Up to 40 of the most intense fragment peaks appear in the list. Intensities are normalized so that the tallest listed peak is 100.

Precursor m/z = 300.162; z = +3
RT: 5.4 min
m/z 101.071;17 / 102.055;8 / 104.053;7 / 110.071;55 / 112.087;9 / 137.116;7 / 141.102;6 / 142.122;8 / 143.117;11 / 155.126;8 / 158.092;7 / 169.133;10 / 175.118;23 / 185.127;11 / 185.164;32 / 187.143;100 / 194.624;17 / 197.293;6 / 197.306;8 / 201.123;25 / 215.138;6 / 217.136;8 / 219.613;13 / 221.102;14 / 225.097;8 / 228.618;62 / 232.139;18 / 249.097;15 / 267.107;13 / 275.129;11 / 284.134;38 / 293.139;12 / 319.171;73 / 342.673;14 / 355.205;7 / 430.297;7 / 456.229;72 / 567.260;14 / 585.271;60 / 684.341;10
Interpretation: TLVEHSGR
P(correct): 0.99
Mods: none | Chemical formula: C37H63N13O13 | Calculated mass: 897.4668 Da | Residues the ladder does not order: T1-L2
Peak labels: 102.055 [Imm-E], 110.071 [Imm-H], 112.087 [Imm-R-NH3], 158.092 [y1-NH3+], 175.118 [y1+], 187.143 [a2+], 215.138 [b2+], 219.613 [y4-H2O++], 225.097 [int. HS], 228.618 [y4++], 232.139 [y2+], 249.097 [int. EH-H2O], 267.107 [int. EH], 284.134 [y5-H2O++], 293.139 [y5++], 319.171 [y3+], 342.673 [y6++], 456.229 [y4+], 567.260 [y5-H2O+], 585.271 [y5+], 684.341 [y6+]

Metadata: The sample was prepared from Homo sapiens. The sample: strain: HEK293; material: cells; extract: total proteome; method: SILAC labelling; fraction: 10. Protein cleavage by trypsin. Method used for fragmentation: HCD.